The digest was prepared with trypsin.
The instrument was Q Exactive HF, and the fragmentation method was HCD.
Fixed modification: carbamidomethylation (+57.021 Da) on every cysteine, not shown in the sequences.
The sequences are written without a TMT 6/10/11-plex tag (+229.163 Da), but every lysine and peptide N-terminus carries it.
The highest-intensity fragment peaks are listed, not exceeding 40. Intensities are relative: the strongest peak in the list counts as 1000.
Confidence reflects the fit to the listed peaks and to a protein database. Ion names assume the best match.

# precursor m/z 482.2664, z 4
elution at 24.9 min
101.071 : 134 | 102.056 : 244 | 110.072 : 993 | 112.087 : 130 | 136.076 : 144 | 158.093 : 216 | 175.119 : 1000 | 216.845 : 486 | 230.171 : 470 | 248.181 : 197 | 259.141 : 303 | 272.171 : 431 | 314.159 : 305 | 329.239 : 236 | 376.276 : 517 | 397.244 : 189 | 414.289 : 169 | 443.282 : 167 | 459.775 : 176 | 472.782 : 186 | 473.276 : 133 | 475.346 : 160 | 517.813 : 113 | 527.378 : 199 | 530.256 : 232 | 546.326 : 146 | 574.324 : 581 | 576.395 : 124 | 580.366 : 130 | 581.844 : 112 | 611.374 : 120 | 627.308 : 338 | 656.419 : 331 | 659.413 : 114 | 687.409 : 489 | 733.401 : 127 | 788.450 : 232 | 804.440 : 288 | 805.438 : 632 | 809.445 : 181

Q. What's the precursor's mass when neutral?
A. Multiplying (m/z − 1.00728) by 4 gives a neutral mass of 1925.036 Da.

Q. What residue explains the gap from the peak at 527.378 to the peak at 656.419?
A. The difference is 129.041, which corresponds to glutamate (E), residue mass 129.043.

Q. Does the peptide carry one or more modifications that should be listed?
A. Modifications to report: none.

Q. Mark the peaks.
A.
- immonium Q, 101.071
- immonium E, 102.056
- immonium H, 110.072
- immonium R-NH3, 112.087
- y1-NH3, 158.093
- y1, 175.119
- whole tag, 230.171
- y2, 272.171
- y5++, 314.159
- b5++, 397.244
- b2, 414.289
- b7++, 517.813
- b3, 527.378
- y4, 530.256
- b8++, 581.844
- y5, 627.308
- b4, 656.419

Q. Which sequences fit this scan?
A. LALEHIQQHPEEPR
Assignment confidence: almost certain

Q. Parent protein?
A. Lysosomal enzyme trafficking factor (Lyset, F1LXS7), residues 69 to 82.

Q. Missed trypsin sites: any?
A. None were missed.